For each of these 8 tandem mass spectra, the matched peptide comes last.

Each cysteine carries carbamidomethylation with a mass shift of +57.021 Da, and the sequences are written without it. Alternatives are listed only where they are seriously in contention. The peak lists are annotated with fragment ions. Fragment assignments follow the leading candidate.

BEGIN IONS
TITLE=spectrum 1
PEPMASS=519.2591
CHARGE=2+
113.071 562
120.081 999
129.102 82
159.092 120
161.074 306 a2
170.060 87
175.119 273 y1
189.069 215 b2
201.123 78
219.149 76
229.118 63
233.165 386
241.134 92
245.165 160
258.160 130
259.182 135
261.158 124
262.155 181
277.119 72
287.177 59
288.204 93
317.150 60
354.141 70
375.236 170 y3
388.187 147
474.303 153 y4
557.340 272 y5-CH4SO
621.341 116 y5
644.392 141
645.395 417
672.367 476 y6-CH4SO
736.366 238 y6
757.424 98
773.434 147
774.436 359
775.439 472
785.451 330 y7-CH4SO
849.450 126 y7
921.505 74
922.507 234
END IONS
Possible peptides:
#1 GMLDM[Oxidation]VISR - near certain
Error: -0.9 ppm
Backbone bonds with an ion: 6 of 8
Precursor neutral mass: 1036.504 Da
Order not fixed by the main ion series: G1-M2, I7-S8

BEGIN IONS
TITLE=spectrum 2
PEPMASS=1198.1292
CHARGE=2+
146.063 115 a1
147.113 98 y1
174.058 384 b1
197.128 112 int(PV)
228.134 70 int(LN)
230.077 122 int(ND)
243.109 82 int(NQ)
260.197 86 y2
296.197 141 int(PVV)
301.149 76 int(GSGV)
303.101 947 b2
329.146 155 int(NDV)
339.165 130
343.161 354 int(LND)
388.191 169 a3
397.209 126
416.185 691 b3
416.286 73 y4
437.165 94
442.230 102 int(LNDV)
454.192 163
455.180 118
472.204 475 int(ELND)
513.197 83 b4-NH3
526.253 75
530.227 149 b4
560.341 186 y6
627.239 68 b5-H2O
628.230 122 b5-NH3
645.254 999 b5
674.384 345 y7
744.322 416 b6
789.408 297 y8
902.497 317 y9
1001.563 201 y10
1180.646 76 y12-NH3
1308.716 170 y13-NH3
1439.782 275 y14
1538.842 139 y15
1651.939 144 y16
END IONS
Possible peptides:
#1 [Acetyl]-MELNDVIVNQPVVIDNGSGVIK - near certain
Error: -1.1 ppm
Backbone bonds with an ion: 16 of 21
Precursor neutral mass: 2394.244 Da
Order not fixed by the main ion series: N9-V12, G17-S18, G19-V20

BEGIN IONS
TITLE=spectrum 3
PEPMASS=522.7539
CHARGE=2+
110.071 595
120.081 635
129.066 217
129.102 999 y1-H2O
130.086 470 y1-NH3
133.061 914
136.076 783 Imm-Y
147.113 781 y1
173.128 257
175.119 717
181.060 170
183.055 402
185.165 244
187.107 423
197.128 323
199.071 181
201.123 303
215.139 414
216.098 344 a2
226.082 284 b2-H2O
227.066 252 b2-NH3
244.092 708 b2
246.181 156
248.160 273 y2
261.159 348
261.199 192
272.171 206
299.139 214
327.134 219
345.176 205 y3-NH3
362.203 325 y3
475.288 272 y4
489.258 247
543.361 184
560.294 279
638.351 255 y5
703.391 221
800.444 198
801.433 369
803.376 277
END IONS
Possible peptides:
#1 DQYYLNTK - near certain
Error: +0.8 ppm
Backbone bonds with an ion: 6 of 7
Organism: Spodoptera frugiperda
Precursor neutral mass: 1043.493 Da
Order not fixed by the main ion series: D1-Q2

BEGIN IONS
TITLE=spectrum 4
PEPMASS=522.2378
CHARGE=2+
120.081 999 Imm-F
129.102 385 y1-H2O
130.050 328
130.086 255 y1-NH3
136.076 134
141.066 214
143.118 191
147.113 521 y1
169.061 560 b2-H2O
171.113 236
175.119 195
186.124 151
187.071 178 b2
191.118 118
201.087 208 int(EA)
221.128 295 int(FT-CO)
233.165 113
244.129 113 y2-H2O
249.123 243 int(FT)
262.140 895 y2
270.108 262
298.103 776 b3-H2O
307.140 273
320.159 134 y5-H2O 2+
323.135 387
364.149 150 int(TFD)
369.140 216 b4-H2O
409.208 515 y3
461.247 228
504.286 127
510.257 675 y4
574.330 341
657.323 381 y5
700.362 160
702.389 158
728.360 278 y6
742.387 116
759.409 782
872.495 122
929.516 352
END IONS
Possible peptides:
#1 EGEAFTFDK - near certain
Error: +0.3 ppm
Backbone bonds with an ion: 7 of 8
Precursor neutral mass: 1042.461 Da
Order not fixed by the main ion series: E1-G2

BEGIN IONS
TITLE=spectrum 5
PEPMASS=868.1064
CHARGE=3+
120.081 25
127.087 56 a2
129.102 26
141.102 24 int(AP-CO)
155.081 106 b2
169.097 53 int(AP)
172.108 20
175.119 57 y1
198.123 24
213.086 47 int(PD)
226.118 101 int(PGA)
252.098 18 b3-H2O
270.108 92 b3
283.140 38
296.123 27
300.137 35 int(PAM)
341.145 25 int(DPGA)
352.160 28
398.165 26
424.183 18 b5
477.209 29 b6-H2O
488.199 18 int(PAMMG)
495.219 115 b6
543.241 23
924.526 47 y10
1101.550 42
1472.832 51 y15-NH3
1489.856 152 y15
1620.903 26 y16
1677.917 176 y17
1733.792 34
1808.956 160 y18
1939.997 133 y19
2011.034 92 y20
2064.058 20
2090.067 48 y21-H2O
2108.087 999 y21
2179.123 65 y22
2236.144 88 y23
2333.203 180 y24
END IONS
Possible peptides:
#1 GPDPGAPAMMGMPAIQRPGLAPATAAR - near certain
Error: -0.2 ppm
Backbone bonds with an ion: 13 of 26
Precursor neutral mass: 2601.297 Da
Order not fixed by the main ion series: G1-P2, P13-R17, P18-A26

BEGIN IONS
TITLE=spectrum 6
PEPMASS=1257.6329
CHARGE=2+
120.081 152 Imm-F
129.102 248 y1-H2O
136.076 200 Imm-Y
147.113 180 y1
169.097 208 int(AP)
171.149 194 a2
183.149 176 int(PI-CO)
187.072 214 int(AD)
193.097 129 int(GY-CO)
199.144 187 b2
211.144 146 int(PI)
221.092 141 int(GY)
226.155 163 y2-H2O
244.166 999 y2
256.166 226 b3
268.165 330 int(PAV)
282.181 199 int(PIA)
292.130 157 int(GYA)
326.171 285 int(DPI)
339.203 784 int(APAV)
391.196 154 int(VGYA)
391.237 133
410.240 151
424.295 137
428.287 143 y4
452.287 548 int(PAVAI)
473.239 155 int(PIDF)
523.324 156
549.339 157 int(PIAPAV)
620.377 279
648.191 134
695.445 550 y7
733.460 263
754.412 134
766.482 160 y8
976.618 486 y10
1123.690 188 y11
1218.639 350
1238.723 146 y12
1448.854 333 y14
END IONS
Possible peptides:
#1 VVGYADGECDPIDFPIAPAVAIPK - very likely
Error: +0.0 ppm
Backbone bonds with an ion: 11 of 23
Precursor neutral mass: 2513.251 Da
Order not fixed by the main ion series: Y4-D10, P11-I12, P15-I16, P18-V20, A21-I22

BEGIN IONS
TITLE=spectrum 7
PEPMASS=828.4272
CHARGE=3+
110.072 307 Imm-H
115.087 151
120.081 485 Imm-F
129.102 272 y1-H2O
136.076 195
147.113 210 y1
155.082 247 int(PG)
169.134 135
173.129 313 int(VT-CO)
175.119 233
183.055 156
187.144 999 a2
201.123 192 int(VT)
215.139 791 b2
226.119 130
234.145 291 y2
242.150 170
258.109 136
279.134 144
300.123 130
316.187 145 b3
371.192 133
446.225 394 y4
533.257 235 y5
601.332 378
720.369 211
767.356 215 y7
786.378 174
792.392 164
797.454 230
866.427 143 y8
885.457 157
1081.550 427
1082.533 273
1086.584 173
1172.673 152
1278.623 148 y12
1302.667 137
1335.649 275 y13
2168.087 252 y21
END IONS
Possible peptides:
#1 TLTPGVTLDHLGPVTDVSFSPDSK - very likely
Error: +0.3 ppm
Backbone bonds with an ion: 10 of 23
Precursor neutral mass: 2482.260 Da
Order not fixed by the main ion series: T1-L2, P4-L11, P13-D16, S18-F19, P21-D22

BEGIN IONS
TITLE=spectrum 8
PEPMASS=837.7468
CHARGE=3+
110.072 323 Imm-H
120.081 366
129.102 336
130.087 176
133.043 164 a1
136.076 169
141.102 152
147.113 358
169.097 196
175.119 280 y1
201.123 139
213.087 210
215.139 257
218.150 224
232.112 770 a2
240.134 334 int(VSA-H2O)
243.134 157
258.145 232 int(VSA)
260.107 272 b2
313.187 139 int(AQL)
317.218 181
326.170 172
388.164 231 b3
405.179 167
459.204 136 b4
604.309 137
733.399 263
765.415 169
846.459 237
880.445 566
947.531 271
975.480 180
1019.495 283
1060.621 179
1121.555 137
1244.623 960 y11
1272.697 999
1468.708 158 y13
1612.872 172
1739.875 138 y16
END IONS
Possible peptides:
#1 CVQAVDVSALSHPACVVAAQLCR - very likely
Error: -0.3 ppm
Backbone bonds with an ion: 7 of 22
Organism: Spodoptera frugiperda
Precursor neutral mass: 2510.219 Da
Order not fixed by the main ion series: C1-V2, V5-V7, S8-L10, S11-H12, P13-C22

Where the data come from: Species listed for the study: Spodoptera frugiperda and Trichoplusia ni. Proteolysis: trypsin. Multiply charged fragments may be listed at their singly charged m/z, since the data were charge-deconvoluted.